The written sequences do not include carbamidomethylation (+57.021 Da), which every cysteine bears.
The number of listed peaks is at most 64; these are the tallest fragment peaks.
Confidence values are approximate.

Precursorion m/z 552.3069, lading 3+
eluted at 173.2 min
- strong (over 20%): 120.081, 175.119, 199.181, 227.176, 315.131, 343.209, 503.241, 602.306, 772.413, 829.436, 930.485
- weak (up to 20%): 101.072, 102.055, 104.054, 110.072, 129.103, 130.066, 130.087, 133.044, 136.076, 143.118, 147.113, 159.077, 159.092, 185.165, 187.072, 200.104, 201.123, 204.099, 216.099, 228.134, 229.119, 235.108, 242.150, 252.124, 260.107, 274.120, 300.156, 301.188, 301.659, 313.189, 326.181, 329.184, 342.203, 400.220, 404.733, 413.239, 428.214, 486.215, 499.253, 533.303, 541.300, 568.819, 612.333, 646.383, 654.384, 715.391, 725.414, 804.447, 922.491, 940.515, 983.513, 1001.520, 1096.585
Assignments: 175.119 y1 +R | 343.209 y3 +PA | 503.241 y4 +C | 252.124 y4²⁺ | 602.306 y5 +V | 301.659 y5²⁺ | 715.391 y6 +L | 772.413 y7 +G | 829.436 y8 +G | 930.485 y9 +T | 1001.520 y10 +A | 227.176 b2 +LL | 342.203 b3 +D | 413.239 b4 +A | 541.300 b5 +Q | 654.384 b6 +L | 725.414 b7 +A | 940.515 b10 +TGG | 326.181 y3-NH3 | 486.215 y4-NH3 | 983.513 y10-H2O | 1096.585 y11-H2O | 199.181 a2 | 159.077 int(TG) | 187.072 int(DA) | 200.104 int(AQ) | 201.123 int(LD-CO) | 216.099 int(TGG) | 228.134 int(GGL) | 229.119 int(LD) | 242.150 int(QL) | 260.107 int(VC) | 300.156 int(LDA) | 313.189 int(AQL) | 315.131 int(DAQ) | 329.184 int(TGGL) | 428.214 int(LDAQ) | 101.072 imm. Q | 133.044 imm. C(cam)
Best match: LLDAQLATGGLVCPAR (confidence 0.99)
PTMs: only the fixed ones; Calculated mass: 1653.8872 Da; Intensity explained: 78%; Backbone bonds with an ion: 13 of 15; Taxon: Homo sapiens; Precursor neutral mass: 1653.899 Da

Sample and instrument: Source organism: Homo sapiens. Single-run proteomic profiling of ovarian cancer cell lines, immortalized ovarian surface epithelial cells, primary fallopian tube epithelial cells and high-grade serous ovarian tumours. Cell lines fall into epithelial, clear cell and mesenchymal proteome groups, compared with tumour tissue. The sample: material: cell line; strain: IGROV1CP. The sample was digested using trypsin. Fragmentation technique: HCD.